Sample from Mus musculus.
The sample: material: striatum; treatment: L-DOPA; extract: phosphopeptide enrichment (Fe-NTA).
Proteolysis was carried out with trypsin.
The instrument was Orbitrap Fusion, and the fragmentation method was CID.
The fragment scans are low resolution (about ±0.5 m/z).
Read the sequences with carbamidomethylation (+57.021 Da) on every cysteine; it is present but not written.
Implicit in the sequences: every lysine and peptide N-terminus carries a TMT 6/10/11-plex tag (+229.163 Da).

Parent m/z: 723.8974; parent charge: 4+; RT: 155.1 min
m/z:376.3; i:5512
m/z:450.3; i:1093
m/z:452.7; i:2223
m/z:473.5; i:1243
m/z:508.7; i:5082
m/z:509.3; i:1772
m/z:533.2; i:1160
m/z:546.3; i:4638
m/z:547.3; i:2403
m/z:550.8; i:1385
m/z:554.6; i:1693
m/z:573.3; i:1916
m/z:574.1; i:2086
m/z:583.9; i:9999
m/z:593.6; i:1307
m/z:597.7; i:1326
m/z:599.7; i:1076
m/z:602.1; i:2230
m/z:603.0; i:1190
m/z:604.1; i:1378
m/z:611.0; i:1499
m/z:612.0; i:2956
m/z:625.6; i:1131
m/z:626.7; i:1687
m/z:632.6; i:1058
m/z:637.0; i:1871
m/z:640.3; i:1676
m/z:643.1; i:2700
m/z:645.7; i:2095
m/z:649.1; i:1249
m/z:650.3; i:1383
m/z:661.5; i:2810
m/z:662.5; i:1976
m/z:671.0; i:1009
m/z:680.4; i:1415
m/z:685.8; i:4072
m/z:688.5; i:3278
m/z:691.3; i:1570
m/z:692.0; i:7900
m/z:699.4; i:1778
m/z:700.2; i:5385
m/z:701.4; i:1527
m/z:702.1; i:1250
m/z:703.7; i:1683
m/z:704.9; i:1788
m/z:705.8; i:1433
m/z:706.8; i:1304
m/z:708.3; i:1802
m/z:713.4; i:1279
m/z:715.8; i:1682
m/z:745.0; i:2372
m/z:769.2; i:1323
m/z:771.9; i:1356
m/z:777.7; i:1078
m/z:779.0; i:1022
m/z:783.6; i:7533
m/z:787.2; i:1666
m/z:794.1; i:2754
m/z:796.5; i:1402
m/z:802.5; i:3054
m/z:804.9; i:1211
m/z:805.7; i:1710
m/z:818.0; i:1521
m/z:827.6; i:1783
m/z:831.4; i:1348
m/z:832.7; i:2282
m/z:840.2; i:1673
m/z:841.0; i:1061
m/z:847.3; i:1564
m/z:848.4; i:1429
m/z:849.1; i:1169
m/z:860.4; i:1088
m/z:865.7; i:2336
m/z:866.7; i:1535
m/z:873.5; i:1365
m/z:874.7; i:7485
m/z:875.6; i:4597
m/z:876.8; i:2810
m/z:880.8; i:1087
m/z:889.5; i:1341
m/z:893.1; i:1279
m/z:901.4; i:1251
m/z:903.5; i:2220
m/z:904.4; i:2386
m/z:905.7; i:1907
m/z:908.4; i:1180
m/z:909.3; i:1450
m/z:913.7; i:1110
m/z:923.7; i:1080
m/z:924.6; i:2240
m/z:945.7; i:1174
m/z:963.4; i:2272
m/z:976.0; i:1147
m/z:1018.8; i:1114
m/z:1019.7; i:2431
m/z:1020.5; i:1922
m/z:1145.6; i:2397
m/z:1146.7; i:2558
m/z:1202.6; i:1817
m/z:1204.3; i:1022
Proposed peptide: GS(ph)LPPAALEPQTTVIHNPVDGIK
Est. probability: 0.99
Modified residues: phosphorylation on S2 | Chemical formula: C121[13C]8H213N30[15N]2O40P | Monoisotopic mass: 2891.5564 Da | Intensity explained: 19% | Bond coverage: 9 of 22 | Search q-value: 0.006 | Protein match: Calcium/calmodulin-dependent protein kinase type II subunit beta (Camk2b, P28652) | Residues: 370-392 | Organism: Mus musculus | Order not fixed by the main ion series: G1-A7, L8-E9, P10-Q11, T12-I15, H16-N17, P18-V19
Assigned peaks:
376.3,y1
546.3,y3
661.5,y4
508.7,y12^3
874.7,y14^2
903.5,b7
1145.6,b9
685.8,b11^2
893.1,b15^2
1018.8,b17^2
1202.6,b21^2
637.0,b11-H3PO4^2